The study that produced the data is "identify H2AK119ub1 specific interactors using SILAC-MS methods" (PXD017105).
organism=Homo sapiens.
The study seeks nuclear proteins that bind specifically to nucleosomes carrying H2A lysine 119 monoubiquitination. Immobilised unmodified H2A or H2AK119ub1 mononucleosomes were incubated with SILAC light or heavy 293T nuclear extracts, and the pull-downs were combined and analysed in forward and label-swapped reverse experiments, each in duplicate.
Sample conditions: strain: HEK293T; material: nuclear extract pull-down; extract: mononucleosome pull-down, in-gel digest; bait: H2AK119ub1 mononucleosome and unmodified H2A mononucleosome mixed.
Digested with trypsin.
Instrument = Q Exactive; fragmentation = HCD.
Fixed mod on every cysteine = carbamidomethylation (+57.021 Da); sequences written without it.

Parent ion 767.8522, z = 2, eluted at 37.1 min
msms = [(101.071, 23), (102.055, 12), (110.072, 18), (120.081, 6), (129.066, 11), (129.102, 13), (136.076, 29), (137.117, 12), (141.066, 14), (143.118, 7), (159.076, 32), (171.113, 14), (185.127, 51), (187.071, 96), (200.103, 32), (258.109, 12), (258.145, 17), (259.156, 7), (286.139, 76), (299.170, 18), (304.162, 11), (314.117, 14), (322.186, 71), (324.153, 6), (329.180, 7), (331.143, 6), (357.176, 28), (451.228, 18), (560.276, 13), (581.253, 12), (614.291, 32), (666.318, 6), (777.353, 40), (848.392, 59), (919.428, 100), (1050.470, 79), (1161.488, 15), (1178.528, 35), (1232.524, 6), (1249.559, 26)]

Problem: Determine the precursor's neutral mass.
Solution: 1533.690 Da, from (m/z − 1.00728) × 2.

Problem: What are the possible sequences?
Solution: GEVAQMAAYYEHR(+10.01) [secure, 99%]

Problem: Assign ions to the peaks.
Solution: [(101.071, "imm(Q)"), (102.055, "imm(E)"), (110.072, "imm(H)"), (136.076, "imm(Y)"), (143.118, "internal VA-CO"), (159.076, "a2"), (171.113, "internal VA"), (185.127, "y1"), (187.071, "b2"), (200.103, "internal AQ"), (258.145, "a3"), (286.139, "b3"), (299.170, "internal VAQ"), (322.186, "y2"), (329.180, "a4"), (331.143, "internal AQM"), (357.176, "b4"), (451.228, "y3"), (581.253, "y9-NH3^2+"), (614.291, "y4"), (777.353, "y5"), (848.392, "y6"), (919.428, "y7"), (1050.470, "y8"), (1178.528, "y9"), (1249.559, "y10")]

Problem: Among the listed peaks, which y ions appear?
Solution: y1, y2, y3, y4, y5, y6, y7, y8, y9 and y10.

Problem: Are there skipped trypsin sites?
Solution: No missed sites.